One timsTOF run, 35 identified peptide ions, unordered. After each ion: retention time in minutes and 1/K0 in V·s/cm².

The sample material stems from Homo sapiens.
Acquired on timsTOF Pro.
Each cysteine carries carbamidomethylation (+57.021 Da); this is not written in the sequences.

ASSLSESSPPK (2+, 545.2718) RT 19.7 min; 1/K0 = 0.856
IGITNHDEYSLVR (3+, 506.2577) RT 45.9 min; 1/K0 = 0.815
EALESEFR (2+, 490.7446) RT 37.1 min; 1/K0 = 0.838
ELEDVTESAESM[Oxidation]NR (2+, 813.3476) RT 36.0 min; 1/K0 = 1.017
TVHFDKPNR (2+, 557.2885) RT 15.9 min; 1/K0 = 0.864
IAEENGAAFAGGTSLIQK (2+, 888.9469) RT 57.7 min; 1/K0 = 1.112
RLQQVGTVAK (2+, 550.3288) RT 17.0 min; 1/K0 = 0.897
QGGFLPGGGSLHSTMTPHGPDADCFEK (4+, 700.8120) RT 56.0 min; 1/K0 = 0.952
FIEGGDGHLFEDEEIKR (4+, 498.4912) RT 49.8 min; 1/K0 = 0.837
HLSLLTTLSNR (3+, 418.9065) RT 50.7 min; 1/K0 = 0.760
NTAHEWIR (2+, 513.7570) RT 21.2 min; 1/K0 = 0.859
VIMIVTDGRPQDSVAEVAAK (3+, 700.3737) RT 58.6 min; 1/K0 = 0.909
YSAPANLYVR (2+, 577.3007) RT 44.1 min; 1/K0 = 0.907
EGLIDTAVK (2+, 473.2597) RT 41.2 min; 1/K0 = 0.830
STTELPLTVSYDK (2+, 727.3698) RT 56.6 min; 1/K0 = 0.992
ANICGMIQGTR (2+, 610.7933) RT 43.2 min; 1/K0 = 0.930
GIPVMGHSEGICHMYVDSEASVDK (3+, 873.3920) RT 54.5 min; 1/K0 = 1.009
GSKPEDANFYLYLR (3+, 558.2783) RT 59.1 min; 1/K0 = 0.815
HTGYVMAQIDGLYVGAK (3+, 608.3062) RT 63.0 min; 1/K0 = 0.932
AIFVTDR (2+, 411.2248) RT 34.9 min; 1/K0 = 0.777
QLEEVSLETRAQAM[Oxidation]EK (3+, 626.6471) RT 57.0 min; 1/K0 = 0.906
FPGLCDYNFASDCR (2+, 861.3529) RT 67.3 min; 1/K0 = 1.082
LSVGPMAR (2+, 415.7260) RT 35.0 min; 1/K0 = 0.772
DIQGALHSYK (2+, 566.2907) RT 34.7 min; 1/K0 = 0.926
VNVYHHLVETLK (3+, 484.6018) RT 40.7 min; 1/K0 = 0.838
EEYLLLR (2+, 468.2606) RT 54.2 min; 1/K0 = 0.860
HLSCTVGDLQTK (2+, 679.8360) RT 28.8 min; 1/K0 = 0.970
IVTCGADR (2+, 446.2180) RT 13.6 min; 1/K0 = 0.789
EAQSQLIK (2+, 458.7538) RT 21.7 min; 1/K0 = 0.817
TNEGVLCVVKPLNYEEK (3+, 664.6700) RT 57.6 min; 1/K0 = 0.908
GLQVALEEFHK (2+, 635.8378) RT 51.7 min; 1/K0 = 0.975
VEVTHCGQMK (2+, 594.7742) RT 16.3 min; 1/K0 = 0.915
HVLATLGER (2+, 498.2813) RT 27.0 min; 1/K0 = 0.857
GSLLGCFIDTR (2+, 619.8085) RT 71.0 min; 1/K0 = 0.956
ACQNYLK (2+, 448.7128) RT 17.9 min; 1/K0 = 0.825